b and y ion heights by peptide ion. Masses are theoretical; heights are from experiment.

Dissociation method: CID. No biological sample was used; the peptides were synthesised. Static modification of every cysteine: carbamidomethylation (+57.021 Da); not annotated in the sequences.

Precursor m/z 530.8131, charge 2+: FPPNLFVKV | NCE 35
245.128 19 (b2)
246.181 11 (y2)
303.205 2 (y5^2)
342.181 2 (b3)
345.250 4 (y3)
360.226 2 (y6^2)
408.753 8 (y7^2)
456.224 5 (b4)
457.279 75 (y8^2)
472.274 84 (b8^2)
492.318 6 (y4)
569.308 3 (b5)
605.402 2 (y5)
716.377 5 (b6)
719.445 2 (y6)
815.445 20 (b7)
816.498 100 (y7)
913.551 4 (y8)
943.540 11 (b8)

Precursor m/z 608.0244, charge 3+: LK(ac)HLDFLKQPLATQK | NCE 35
284.197 19 (b2)
329.200 4 (y6^2)
376.219 6 (y3)
393.229 3 (y7^2)
421.256 7 (b3)
447.256 6 (y4)
455.263 1 (b7^2)
457.277 7 (y8^2)
513.819 10 (y9^2)
519.311 8 (b8^2)
534.340 3 (b4)
560.340 5 (y5)
583.340 51 (b9^2)
587.353 33 (y10^2)
631.866 2 (b10^2)
644.867 7 (y11^2)
649.367 18 (b5)
657.393 83 (y6)
688.408 6 (b11^2)
701.409 17 (y12^2)
723.927 3 (b12^2)
769.938 100 (y13^2)
774.451 3 (b13^2)
785.452 15 (y7)
796.435 14 (b6)
838.480 6 (b14^2)
854.991 7 (y14^2)
909.519 35 (b7)
913.547 6 (y8)
1026.631 2 (y9)
1037.614 19 (b8)
1165.673 2 (b9)
1288.726 2 (y11)

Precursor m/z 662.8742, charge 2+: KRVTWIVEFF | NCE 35
285.203 3 (b2)
313.155 32 (y2)
336.203 1 (b5^2)
384.272 5 (b3)
392.745 3 (b6^2)
442.197 7 (y3)
485.319 4 (b4)
506.801 25 (b8^2)
541.266 5 (y4)
580.335 100 (b9^2)
598.827 7 (y9^2)
654.350 16 (y5)
671.399 5 (b5)
784.483 27 (b6)
840.429 2 (y6)
883.551 44 (b7)
1012.594 42 (b8)
1159.662 7 (b9)
1196.646 2 (y9)

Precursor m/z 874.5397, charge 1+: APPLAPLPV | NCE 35
328.223 1 (y3)
379.234 13 (b4)
425.276 25 (y4)
450.271 44 (b5)
496.313 14 (y5)
547.324 5 (b6)
660.408 100 (b7)
706.450 14 (y7)
757.461 3 (b8)
803.503 6 (y8)

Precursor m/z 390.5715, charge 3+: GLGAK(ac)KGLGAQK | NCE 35
147.113 16 (y1)
171.113 6 (b2)
173.608 4 (y3^2)
202.119 1 (y4^2)
228.134 12 (b3)
258.661 5 (y5^2)
275.171 6 (y2)
287.171 4 (y6^2)
299.171 44 (b4)
327.700 21 (b7^2)
346.208 11 (y3)
351.219 19 (y7^2)
384.242 48 (b8^2)
403.230 77 (y4)
412.753 6 (b9^2)
436.272 22 (y8^2)
448.272 11 (b10^2)
469.277 52 (b5)
471.790 63 (y9^2)
500.301 100 (y10^2)
512.301 29 (b11^2)
516.314 15 (y5)
573.336 52 (y6)
597.372 16 (b6)
654.393 8 (b7)
701.430 5 (y7)
767.477 4 (b8)
871.536 1 (y8)
895.536 6 (b10)

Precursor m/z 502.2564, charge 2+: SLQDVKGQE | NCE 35
148.060 3 (y1)
201.123 18 (b2)
329.182 7 (b3)
333.140 5 (y3)
402.198 100 (y7^2)
428.730 7 (b8^2)
444.209 14 (b4)
458.740 4 (y8^2)
461.235 21 (y4)
543.277 16 (b5)
560.304 12 (y5)
671.372 3 (b6)
675.331 45 (y6)
728.394 2 (b7)
803.389 39 (y7)
856.452 20 (b8)

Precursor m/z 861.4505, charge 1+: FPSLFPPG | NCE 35
270.145 23 (y3)
332.160 1 (b3)
417.213 11 (y4)
445.245 10 (b4)
530.297 2 (y5)
592.313 100 (b5)
617.329 3 (y6)
689.366 15 (b6)
714.382 4 (y7)
786.419 3 (b7)

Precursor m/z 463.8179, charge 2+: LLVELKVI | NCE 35
132.102 2 (y1)
227.175 47 (b2)
231.170 12 (y2)
326.244 11 (b3)
348.736 1 (b6^2)
350.734 14 (y6^2)
359.265 6 (y3)
398.271 15 (b7^2)
407.276 5 (y7^2)
455.286 42 (b4)
472.349 8 (y4)
568.370 10 (b5)
601.392 26 (y5)
696.465 17 (b6)
700.460 100 (y6)
795.534 41 (b7)
813.544 3 (y7)

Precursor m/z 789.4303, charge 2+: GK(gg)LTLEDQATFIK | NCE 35
260.197 4 (y2)
300.167 16 (b2)
407.265 13 (y3)
413.251 40 (b3)
476.243 1 (y8^2)
508.313 19 (y4)
514.298 18 (b4)
579.350 11 (y5)
583.309 2 (y10^2)
586.301 3 (b10^2)
627.382 40 (b5)
659.836 3 (b11^2)
707.409 26 (y6)
716.378 9 (b12^2)
756.425 22 (b6)
760.920 12 (y12^2)
822.436 37 (y7)
871.452 17 (b7)
951.478 66 (y8)
999.511 7 (b8)
1064.562 52 (y9)
1070.548 17 (b9)
1165.610 100 (y10)
1171.595 14 (b10)
1278.694 69 (y11)
1318.664 9 (b11)
1431.748 17 (b12)

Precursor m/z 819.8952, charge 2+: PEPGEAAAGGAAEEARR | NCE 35
402.257 2 (y3)
531.300 3 (y4)
565.289 7 (y12^2)
629.810 1 (y13^2)
706.847 100 (y15^2)
771.369 2 (y16^2)
802.417 3 (y7)
916.460 2 (y9)
987.497 1 (y10)
1108.491 1 (b13)
1129.571 2 (y12)
1237.533 1 (b14)
1464.671 3 (b16)

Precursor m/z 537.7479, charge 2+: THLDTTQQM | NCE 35
239.114 7 (b2)
278.117 28 (y2)
335.164 2 (b6^2)
352.198 7 (b3)
399.193 21 (b7^2)
406.175 12 (y3)
463.222 100 (b8^2)
467.225 19 (b4)
487.224 5 (y8^2)
507.223 23 (y4)
568.273 14 (b5)
608.271 7 (y5)
669.320 21 (b6)
723.298 12 (y6)
797.379 77 (b7)
836.382 5 (y7)
925.437 35 (b8)

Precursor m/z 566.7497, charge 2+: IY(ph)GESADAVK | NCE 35
246.181 2 (y2)
317.218 12 (y3)
357.121 46 (b2)
414.142 5 (b3)
432.245 6 (y4)
503.282 6 (y5)
543.185 13 (b4)
590.314 22 (y6)
630.217 4 (b5)
701.254 2 (b6)
719.357 5 (y7)
776.378 100 (y8)
816.281 9 (b7)
887.318 6 (b8)
986.387 6 (b9)
1019.408 32 (y9)

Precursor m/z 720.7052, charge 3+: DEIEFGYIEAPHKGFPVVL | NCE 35
231.170 1 (y2)
245.077 12 (b2)
330.239 2 (y3)
358.161 8 (b3)
427.292 3 (y4)
448.771 2 (y8^2)
487.203 8 (b4)
497.298 2 (y9^2)
532.816 15 (y10^2)
597.338 6 (y11^2)
631.381 2 (y6)
634.272 8 (b5)
653.880 8 (y12^2)
691.293 4 (b6)
701.320 17 (b12^2)
735.411 5 (y13^2)
763.922 45 (y14^2)
765.367 8 (b13^2)
793.878 1 (b14^2)
837.456 64 (y15^2)
854.357 4 (b7)
867.412 3 (b15^2)
896.535 2 (y8)
901.977 100 (y16^2)
915.938 2 (b16^2)
958.519 94 (y17^2)
965.473 19 (b17^2)
967.441 4 (b8)
993.588 2 (y9)
1015.007 20 (b18^2)
1023.041 3 (y18^2)
1096.483 5 (b9)
1167.520 2 (b10)

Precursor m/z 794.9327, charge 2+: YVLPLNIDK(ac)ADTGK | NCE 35
263.139 6 (b2)
305.182 2 (y3)
376.223 5 (b3)
420.209 2 (y4)
473.276 1 (b4)
491.246 2 (y5)
549.813 47 (b9^2)
586.360 2 (b5)
607.325 48 (y11^2)
661.352 4 (y6)
663.867 100 (y12^2)
693.369 4 (b12^2)
700.403 5 (b6)
713.401 1 (y13^2)
776.378 28 (y7)
813.487 2 (b7)
889.463 3 (y8)
928.514 2 (b8)
1003.505 7 (y9)
1098.619 1 (b9)
1116.589 2 (y10)
1169.656 1 (b10)
1213.642 44 (y11)
1284.683 2 (b11)
1326.726 4 (y12)
1385.731 1 (b12)
1442.753 1 (b13)